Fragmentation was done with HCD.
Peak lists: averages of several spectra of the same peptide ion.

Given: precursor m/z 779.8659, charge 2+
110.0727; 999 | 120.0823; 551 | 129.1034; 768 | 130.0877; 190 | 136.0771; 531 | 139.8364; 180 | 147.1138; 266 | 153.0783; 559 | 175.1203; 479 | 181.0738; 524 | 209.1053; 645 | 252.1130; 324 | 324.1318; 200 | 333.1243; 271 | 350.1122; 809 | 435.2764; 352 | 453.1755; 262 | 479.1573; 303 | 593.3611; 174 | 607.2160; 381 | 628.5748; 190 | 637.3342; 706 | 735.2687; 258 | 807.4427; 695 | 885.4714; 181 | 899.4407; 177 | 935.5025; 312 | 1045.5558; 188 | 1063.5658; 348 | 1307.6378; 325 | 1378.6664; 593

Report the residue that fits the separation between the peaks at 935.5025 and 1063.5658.
gap=128.0633; residue=glutamine (Q); residue mass=128.0586

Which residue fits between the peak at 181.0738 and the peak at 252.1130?
Observed 71.0392, residue mass 71.0371, matched to alanine (A).

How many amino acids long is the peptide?
Residues: 13.

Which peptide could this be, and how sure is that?
  (carb)-HADEQQAVSDFIR [0.99]

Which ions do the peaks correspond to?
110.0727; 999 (immonium H) | 120.0823; 551 (immonium F) | 129.1034; 768 (n/a) | 130.0877; 190 (n/a) | 136.0771; 531 (n/a) | 139.8364; 180 (n/a) | 147.1138; 266 (n/a) | 153.0783; 559 (a1) | 175.1203; 479 (y1) | 181.0738; 524 (b1) | 209.1053; 645 (n/a) | 252.1130; 324 (b2) | 324.1318; 200 (n/a) | 333.1243; 271 (n/a) | 350.1122; 809 (n/a) | 435.2764; 352 (y3) | 453.1755; 262 (n/a) | 479.1573; 303 (n/a) | 593.3611; 174 (n/a) | 607.2160; 381 (b5-NH3) | 628.5748; 190 (n/a) | 637.3342; 706 (y5) | 735.2687; 258 (b6-NH3) | 807.4427; 695 (y7) | 885.4714; 181 (n/a) | 899.4407; 177 (n/a) | 935.5025; 312 (y8) | 1045.5558; 188 (y9-H2O) | 1063.5658; 348 (y9) | 1307.6378; 325 (y11) | 1378.6664; 593 (y12)